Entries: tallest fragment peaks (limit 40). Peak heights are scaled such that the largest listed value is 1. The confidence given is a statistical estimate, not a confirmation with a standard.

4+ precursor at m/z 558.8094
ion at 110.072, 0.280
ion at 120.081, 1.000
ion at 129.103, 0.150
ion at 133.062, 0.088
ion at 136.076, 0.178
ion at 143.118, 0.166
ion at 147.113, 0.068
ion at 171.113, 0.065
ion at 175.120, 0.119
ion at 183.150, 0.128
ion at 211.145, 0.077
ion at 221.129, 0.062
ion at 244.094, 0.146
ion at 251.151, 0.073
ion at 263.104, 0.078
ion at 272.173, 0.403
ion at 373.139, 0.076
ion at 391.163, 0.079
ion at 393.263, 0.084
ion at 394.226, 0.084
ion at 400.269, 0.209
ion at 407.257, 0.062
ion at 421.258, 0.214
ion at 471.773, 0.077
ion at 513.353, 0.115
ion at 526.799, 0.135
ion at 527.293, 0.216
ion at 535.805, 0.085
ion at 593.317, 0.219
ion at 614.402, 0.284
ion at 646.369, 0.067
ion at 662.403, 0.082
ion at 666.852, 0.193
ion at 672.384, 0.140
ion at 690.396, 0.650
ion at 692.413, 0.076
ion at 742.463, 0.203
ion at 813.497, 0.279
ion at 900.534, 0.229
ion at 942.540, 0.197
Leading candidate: AVLHPTAPLFDQEAQTLKPR, 0.99
Formula: C101H162N28O29
Theoretical neutral mass: 2231.2063 Da
Mass error: +1.0 ppm
Bonds covered: 15 of 19
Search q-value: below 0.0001
Residues whose order the peaks leave open: A1-V2, L3-H4, P5-A7
Fragment matches: 120.081 [immonium F]; 690.396 [b7]; 272.173 [y2]; 614.402 [y5]; 110.072 [immonium H]; 813.497 [y7]; 900.534 [b9]; 593.317 [y10++]; 527.293 [y9-NH3++]; 421.258 [b4]; 400.269 [y3]; 742.463 [y6]; 942.540 [y8]; 666.852 [y11++]; 143.118 [a2]; 244.094 [internal DQ]; 672.384 [b7-H2O]; 526.799 [y9-H2O++]; 183.150 [internal PL-CO]; 175.120 [y1]; 513.353 [y4]; 535.805 [y9++]; 394.226 [b8++]; 393.263 [a4]; 662.403 [a7]; 391.163 [internal FDQ]; 263.104 [internal FD]; 471.773 [y8++]; 211.145 [internal PL]; 373.139 [internal DQE]; 251.151 [internal LH]; 171.113 [b2]; 407.257 [y7++]

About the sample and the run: Digestion: trypsin. Note that fragmentation was by HCD.